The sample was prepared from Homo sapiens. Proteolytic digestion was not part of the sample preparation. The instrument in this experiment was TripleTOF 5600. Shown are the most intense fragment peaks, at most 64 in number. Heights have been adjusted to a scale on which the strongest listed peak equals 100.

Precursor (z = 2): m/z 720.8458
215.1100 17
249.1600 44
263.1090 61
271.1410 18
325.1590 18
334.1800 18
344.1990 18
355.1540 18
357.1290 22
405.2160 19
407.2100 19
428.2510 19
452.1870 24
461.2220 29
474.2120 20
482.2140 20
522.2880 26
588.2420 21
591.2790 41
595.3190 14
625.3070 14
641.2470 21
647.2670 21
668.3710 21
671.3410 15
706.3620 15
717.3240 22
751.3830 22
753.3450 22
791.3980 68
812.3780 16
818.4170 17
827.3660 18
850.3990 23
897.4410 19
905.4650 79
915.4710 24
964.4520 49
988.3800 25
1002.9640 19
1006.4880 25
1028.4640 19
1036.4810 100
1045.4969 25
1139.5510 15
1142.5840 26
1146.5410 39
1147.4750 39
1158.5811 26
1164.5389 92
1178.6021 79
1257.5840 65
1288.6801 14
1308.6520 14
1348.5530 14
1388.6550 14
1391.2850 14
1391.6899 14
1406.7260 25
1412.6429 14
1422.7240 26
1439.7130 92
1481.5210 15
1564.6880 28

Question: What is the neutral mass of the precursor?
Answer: Mass (neutral) 1439.677 Da, computed as (m/z − 1.00728) × 2.

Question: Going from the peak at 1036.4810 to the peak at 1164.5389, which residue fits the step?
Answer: With a residue mass of 128.0586, glutamine (Q) matches the gap of 128.0579.

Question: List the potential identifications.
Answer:
* YLQMNSLRAEDT, probability 99%

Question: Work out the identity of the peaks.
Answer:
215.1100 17 unknown
249.1600 44 a(2)+
263.1090 61 unknown
271.1410 18 unknown
325.1590 18 unknown
334.1800 18 unknown
344.1990 18 unknown
355.1540 18 unknown
357.1290 22 unknown
405.2160 19 b(3)+
407.2100 19 unknown
428.2510 19 unknown
452.1870 24 unknown
461.2220 29 unknown
474.2120 20 unknown
482.2140 20 unknown
522.2880 26 unknown
588.2420 21 unknown
591.2790 41 y(5)+
595.3190 14 unknown
625.3070 14 unknown
641.2470 21 unknown
647.2670 21 unknown
668.3710 21 unknown
671.3410 15 unknown
706.3620 15 unknown
717.3240 22 unknown
751.3830 22 unknown
753.3450 22 unknown
791.3980 68 y(7)+
812.3780 16 unknown
818.4170 17 unknown
827.3660 18 unknown
850.3990 23 unknown
897.4410 19 unknown
905.4650 79 unknown
915.4710 24 unknown
964.4520 49 unknown
988.3800 25 unknown
1002.9640 19 unknown
1006.4880 25 unknown
1028.4640 19 unknown
1036.4810 100 y(9)+
1045.4969 25 unknown
1139.5510 15 unknown
1142.5840 26 unknown
1146.5410 39 y(10)-H2O+
1147.4750 39 unknown
1158.5811 26 unknown
1164.5389 92 y(10)+
1178.6021 79 unknown
1257.5840 65 unknown
1288.6801 14 unknown
1308.6520 14 unknown
1348.5530 14 unknown
1388.6550 14 unknown
1391.2850 14 unknown
1391.6899 14 unknown
1406.7260 25 unknown
1412.6429 14 unknown
1422.7240 26 unknown
1439.7130 92 unknown
1481.5210 15 unknown
1564.6880 28 unknown

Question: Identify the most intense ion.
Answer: The signal at m/z 1036.4810 is annotated y(9)+: the last 9 residues (MNSLRAEDT), charge 1+.

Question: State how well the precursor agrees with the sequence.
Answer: The theoretical value, m/z 720.8430, yields a relative error of +3.9 ppm.

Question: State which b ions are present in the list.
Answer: b3.